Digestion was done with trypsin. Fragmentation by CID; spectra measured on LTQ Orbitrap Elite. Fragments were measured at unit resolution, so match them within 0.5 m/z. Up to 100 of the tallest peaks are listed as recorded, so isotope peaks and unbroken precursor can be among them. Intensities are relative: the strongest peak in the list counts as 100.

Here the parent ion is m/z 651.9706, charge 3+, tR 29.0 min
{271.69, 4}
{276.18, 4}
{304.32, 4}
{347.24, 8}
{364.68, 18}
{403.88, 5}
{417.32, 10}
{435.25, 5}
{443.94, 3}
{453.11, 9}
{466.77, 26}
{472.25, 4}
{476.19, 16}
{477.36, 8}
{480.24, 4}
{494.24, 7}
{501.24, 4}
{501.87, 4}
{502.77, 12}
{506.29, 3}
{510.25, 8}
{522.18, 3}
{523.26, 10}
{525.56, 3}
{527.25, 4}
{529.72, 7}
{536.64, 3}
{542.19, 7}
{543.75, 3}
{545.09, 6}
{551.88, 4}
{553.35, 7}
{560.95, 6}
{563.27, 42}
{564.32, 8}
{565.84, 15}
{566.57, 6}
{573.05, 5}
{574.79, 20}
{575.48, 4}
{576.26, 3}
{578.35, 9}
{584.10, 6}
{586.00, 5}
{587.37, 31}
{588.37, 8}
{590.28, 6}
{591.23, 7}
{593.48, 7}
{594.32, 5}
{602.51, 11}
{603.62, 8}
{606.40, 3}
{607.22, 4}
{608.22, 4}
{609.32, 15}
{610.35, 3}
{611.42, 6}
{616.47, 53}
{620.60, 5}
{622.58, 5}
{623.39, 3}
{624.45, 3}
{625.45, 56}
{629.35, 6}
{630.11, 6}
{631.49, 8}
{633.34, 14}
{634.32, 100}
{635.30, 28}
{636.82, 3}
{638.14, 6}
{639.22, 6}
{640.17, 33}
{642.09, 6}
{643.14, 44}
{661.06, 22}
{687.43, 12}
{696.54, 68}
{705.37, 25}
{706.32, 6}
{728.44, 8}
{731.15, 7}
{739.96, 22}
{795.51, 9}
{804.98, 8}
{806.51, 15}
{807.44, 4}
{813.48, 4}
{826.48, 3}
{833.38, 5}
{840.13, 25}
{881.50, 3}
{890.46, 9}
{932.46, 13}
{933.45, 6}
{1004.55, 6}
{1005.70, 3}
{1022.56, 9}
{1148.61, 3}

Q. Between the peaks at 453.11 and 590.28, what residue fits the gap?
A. The match is histidine (H): gap 137.17, residue mass 137.06.

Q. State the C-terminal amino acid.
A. R = arginine.

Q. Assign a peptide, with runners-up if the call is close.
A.
- SVHEHGDAVSETAASEATR (high, 99%)

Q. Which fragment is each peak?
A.
y2+: 276.18
y3+: 347.24
b8++ or b12+++: 417.32
b4-H2O+: 435.25
b4+: 453.11
b9++: 466.77
y4+: 476.19
y10-H2O++: 502.77
b10++: 510.25
y5+: 563.27
y5+ isotope: 564.32
b11-H2O++: 565.84
b11++: 574.79
b5+: 590.28
b12-H2O++: 616.47
b12++: 625.45
y6+: 634.32
y6+ isotope: 635.30
b13++: 661.06
b14-H2O++ or y7-H2O+: 687.43
b14++: 696.54
y7+: 705.37
y7+ isotope: 706.32
b15++: 739.96
b16-H2O++: 795.51
y8+: 806.51
y8+ isotope: 807.44
b8+: 833.38
b17++: 840.13
b18++: 890.46
b9+: 932.46
b9+ isotope: 933.45
y10+: 1022.56